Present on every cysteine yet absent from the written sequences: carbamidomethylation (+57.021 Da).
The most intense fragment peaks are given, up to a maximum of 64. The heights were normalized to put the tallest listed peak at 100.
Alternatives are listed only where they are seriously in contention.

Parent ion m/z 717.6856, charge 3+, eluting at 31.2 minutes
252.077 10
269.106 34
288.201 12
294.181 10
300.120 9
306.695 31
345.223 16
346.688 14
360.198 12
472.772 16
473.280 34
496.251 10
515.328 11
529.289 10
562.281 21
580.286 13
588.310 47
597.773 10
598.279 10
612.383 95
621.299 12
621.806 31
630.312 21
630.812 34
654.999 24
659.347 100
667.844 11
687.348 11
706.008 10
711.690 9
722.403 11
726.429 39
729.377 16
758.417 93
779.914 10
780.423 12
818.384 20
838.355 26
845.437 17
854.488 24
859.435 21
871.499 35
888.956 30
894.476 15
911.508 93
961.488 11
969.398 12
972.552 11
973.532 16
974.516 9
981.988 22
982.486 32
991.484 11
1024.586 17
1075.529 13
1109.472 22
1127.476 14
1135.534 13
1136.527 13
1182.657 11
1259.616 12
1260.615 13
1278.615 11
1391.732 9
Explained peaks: 306.695 y6++ | 345.223 y3 | 515.328 y5 | 612.383 y6 | 711.690 parent-H2O+++ | 726.429 y7 | 838.355 b7 | 854.488 y8 | 894.476 y9-NH3 | 911.508 y9 | 969.398 b8 | 1024.586 y10 | 1109.472 b10-H2O | 1127.476 b10 | 1182.657 y12
ID: FGMM[+15.9949]QQVMGTIGQNPGLLGR [tentative, 50%] / FGM[+15.9949]MQQVMGTIGQNPGLLGR [speculative, 35%]
Taxon: Myxococcus xanthus | Precursor neutral mass: 2150.035 Da

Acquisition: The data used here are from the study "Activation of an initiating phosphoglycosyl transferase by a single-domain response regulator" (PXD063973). The sample is from Myxococcus xanthus DK 1622. Sample conditions: strain: DK1622 background; material: cells. Protein digestion was performed with trypsin. Note that the data were acquired on Orbitrap Exploris 480 with HCD fragmentation.